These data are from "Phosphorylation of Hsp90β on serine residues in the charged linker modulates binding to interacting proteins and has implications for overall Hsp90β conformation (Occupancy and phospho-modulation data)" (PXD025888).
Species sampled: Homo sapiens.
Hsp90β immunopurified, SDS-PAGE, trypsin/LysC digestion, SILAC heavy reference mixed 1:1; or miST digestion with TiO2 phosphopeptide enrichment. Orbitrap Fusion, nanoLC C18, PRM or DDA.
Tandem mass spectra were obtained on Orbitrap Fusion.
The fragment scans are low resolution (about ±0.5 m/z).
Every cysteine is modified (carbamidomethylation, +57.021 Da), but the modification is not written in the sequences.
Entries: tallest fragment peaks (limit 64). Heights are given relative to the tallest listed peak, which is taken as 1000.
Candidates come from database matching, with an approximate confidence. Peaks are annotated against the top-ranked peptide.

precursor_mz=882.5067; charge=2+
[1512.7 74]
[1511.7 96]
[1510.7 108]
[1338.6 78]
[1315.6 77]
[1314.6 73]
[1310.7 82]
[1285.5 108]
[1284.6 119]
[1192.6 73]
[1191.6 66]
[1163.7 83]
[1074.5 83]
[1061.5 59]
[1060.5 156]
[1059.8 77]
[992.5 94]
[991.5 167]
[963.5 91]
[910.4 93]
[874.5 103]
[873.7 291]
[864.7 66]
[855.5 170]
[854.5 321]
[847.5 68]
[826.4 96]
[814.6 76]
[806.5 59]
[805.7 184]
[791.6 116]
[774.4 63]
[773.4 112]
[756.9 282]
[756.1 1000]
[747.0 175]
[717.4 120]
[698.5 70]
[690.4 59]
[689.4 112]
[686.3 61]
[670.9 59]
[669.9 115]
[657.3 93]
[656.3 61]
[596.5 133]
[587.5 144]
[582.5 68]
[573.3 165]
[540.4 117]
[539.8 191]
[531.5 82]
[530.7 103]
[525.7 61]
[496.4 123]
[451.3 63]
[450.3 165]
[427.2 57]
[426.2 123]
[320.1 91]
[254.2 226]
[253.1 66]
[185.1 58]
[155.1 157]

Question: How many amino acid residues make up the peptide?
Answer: A total of 16 residues.

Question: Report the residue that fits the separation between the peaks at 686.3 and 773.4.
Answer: A difference of 87.1 is observed; it matches serine (S), residue mass 87.0.

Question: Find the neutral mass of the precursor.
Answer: Computed: 1762.999 Da. Method: (m/z − 1.00728) × 2.

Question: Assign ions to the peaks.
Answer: y1+ +K(+8) = 155.1, y2+ +V = 254.2, y4+ +GD = 426.2, y5+ +F = 573.3, y6+ +L = 686.3, y7+ +S = 773.4, y8+ +H = 910.4, y12+ = 1314.6, b4+ = 450.3, b7+ +PGI = 717.4, b8+ +H = 854.5, b9+ +H = 991.5, b9++ = 496.4, b10++ +S = 539.8, b11+ +L = 1191.6, b11++ = 596.5, b12+ +F = 1338.6, b12++ = 669.9, b13++ +G = 698.5, b14+ +D = 1510.7, b14++ = 756.1, b10-H2O+ = 1060.5, a7+ = 689.4, a11+ = 1163.7, b6-NH3+ or b11-H2O++ = 587.5, y15++ or a8+ = 826.4, precursor-H2O++ = 873.7, precursor-NH3++ = 874.5, b4+ 13C = 451.3, y7+ 13C = 774.4, b8+ 13C = 855.5, b9+ 13C = 992.5, b14+ 13C = 1511.7

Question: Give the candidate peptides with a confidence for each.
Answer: LGLR(+10)PGIHHSLFGDVK(+8) [0.99]